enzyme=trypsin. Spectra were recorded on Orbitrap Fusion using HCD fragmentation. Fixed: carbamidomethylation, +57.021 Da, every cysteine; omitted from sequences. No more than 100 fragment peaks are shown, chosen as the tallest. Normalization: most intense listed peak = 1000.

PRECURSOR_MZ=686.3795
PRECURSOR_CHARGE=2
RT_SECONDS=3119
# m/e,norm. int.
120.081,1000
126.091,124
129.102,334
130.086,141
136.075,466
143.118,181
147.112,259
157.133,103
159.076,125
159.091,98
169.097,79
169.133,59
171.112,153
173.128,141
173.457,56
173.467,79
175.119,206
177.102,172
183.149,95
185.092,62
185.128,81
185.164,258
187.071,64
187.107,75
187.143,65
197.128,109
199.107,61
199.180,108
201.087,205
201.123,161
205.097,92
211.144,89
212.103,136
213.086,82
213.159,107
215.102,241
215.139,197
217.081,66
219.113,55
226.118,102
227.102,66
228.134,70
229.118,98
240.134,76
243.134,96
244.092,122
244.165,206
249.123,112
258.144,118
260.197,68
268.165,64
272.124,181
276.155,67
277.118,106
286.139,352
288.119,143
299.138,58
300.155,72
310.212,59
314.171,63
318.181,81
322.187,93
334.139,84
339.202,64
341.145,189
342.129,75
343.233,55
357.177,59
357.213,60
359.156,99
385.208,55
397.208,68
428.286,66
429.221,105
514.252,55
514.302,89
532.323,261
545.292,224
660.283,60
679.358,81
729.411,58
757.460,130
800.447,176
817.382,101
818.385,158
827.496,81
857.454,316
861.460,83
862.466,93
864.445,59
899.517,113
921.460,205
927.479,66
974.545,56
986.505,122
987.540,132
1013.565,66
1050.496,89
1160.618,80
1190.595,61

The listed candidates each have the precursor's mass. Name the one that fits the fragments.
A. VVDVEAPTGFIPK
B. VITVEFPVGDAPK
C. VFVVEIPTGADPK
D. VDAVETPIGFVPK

D, peptide VDAVETPIGFVPK. Matched b and y ions stand at 3 for A, 3 for B, 4 for C and 8 for D.

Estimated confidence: confident
Matched peaks: [(120.081, "imm F"), (129.102, "y1-18"), (130.086, "y1-17"), (147.112, "y1"), (187.107, "a2"), (215.102, "b2"), (244.165, "y2"), (258.144, "a3"), (268.165, "PIG internal"), (286.139, "b3"), (300.155, "AVE internal"), (318.181, "IGF internal"), (343.233, "y3"), (357.213, "a4"), (385.208, "b4"), (514.252, "b5"), (514.302, "PIGFV internal"), (757.460, "y7"), (864.445, "b9-18")]